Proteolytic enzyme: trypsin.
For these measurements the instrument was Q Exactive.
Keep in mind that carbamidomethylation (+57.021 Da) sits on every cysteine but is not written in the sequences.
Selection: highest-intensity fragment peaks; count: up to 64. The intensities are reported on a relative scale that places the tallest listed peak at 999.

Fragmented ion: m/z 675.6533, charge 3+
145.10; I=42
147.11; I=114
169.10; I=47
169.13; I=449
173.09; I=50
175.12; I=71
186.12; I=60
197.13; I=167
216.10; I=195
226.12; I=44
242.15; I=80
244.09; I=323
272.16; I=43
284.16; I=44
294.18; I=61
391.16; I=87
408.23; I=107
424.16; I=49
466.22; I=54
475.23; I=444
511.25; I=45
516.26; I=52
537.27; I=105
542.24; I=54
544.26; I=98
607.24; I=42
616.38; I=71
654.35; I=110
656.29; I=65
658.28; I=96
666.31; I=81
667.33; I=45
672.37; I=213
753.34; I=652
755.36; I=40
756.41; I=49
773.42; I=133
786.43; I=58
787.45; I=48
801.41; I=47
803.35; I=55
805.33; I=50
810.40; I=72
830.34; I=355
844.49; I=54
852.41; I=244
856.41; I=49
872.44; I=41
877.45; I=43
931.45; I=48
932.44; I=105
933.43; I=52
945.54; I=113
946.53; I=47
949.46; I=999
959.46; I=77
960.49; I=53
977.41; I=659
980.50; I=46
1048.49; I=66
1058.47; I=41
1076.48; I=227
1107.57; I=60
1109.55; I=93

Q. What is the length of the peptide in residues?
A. Its length is 18 residues.

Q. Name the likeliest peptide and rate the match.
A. ATAYHNGDFVPVSEENFK 99%

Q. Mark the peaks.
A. 949.46 -> y8; 977.41 -> b9; 753.34 -> y6; 169.13 -> internal VP-CO; 475.23 -> y8²⁺; 830.34 -> b8; 244.09 -> internal EN; 852.41 -> y7; 1076.48 -> b10; 216.10 -> internal EN-CO; 197.13 -> internal VP; 147.11 -> y1; 408.23 -> y3; 932.44 -> y8-NH3; 537.27 -> y4; 544.26 -> b5; 666.31 -> y5; 1048.49 -> a10; 656.29 -> internal PVSEEN; 294.18 -> y2; 542.24 -> internal PVSEE; 516.26 -> y9-NH3²⁺; 173.09 -> b2; 424.16 -> internal HNGD; 931.45 -> y8-H2O; 226.12 -> b3-H2O; 284.16 -> internal PVS; 145.10 -> a2; 1058.47 -> b10-H2O

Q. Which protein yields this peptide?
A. Alkyl hydroperoxide reductase C (ahpC, A0A8I1DRX1, Burkholderia cepacia), residues 13 to 30.